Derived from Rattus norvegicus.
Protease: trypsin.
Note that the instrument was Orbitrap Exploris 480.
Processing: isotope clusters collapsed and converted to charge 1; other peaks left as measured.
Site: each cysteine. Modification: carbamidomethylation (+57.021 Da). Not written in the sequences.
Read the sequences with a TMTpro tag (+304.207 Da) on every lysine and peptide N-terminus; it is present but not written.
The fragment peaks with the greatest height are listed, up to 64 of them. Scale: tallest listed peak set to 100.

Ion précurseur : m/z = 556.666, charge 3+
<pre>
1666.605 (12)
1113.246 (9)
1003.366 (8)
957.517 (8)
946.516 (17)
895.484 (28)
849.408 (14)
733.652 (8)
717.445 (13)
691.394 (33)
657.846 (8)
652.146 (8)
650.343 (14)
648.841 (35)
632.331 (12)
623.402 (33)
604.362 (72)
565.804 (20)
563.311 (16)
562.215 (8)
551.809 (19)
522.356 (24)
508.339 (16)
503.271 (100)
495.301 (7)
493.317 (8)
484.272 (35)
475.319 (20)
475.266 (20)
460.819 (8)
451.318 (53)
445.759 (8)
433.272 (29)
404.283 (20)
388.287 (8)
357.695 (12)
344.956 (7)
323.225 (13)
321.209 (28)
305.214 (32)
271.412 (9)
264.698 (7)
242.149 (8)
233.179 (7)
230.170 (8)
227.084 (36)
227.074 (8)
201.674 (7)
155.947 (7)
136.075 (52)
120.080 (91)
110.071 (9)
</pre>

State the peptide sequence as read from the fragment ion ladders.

The precursor at m/z 556.666 with charge 3+ has a neutral mass of 1666.976 Da.

From the C-terminus, the y series, with water plus one proton (19.018) as its origin:
y1 451.318: +432.300 = K(+304.21)
y2 522.356: +71.038 = A
y3 623.402: +101.046 = T
MH+ - last y ion: 1044.58 = a stretch that the mass alone does not identify

With a proton (1.007) as the starting point, the b ladder from the N-terminus reads:
b1 404.283: +403.276 = V with the terminal +304.21
b2 475.319: +71.036 = A
b3 604.362: +129.043 = E
b4 717.445: +113.083 = L/I
b6 946.516: +229.071 = a mass that would fit D + N

Between the cleavages of b 946.516 and y 623.402, by the precursor mass: 99.07 = V

Putting the steps together: VAEL[229.071]VTAK. This is not a full sequence. I and L are not distinguished.

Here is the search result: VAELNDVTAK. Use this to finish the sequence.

The gap of 229.071 is ND, calculated 229.070.
Whole peptide: calculated 1666.975 Da, measured 1666.976.

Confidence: 99%
Annotated peaks:
451.318: y1
522.356: y2
623.402: y3
404.283: b1
475.319: b2
604.362: b3
717.445: b4
946.516: b6
305.214: intact tag